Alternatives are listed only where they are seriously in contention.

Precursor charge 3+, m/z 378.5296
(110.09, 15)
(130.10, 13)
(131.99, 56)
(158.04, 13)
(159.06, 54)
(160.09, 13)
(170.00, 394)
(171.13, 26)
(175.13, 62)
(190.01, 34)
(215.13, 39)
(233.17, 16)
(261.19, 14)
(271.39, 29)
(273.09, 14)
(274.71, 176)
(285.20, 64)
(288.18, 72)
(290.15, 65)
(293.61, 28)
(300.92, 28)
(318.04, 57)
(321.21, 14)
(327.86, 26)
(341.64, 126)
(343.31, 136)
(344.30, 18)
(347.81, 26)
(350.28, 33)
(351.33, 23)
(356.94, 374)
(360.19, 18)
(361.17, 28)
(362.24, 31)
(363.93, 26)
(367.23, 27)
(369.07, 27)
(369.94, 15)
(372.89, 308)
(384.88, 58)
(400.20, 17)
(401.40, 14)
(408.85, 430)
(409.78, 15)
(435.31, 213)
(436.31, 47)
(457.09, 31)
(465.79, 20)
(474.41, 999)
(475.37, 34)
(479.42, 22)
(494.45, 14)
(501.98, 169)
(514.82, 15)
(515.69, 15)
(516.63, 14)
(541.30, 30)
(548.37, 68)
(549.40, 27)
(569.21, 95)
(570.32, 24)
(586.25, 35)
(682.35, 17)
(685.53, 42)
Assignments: 175.13 is y1 +R | 288.18 is y2 +I | 435.31 is y3 +F | 548.37 is y4 +I | 274.71 is y4++ | 685.53 is y5 +H | 343.31 is y5++ | 408.85 is y6++ +M | 474.41 is y7++ +M | 586.25 is b4 | 293.61 is b4++ | 350.28 is b5++ +I | 290.15 is a2 | 341.64 is b5-H2O++ or b5-NH3++ | 372.89 is prec-H2O+++ | 436.31 is y3 isotope | 549.40 is y4 isotope
Call: WMMHIFIR (prob. 0.99)
Chemical formula: C54H80N14O9S2
Error: -0.4 ppm
Matched intensity: 57%
Bonds covered: 7 of 7
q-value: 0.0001
Stretches of unproven order: none

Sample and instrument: Material from Trypanosoma brucei brucei TREU927 was analysed. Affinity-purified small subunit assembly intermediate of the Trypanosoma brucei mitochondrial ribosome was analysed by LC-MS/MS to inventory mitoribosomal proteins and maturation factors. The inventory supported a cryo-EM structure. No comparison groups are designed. Sample details: strain: TREU927; material: affinity-purified mitoribosomal small subunit assembly intermediate. Enzyme used for proteolysis: trypsin. Recorded on LTQ Orbitrap Elite. Fragment tolerance: 0.5 m/z.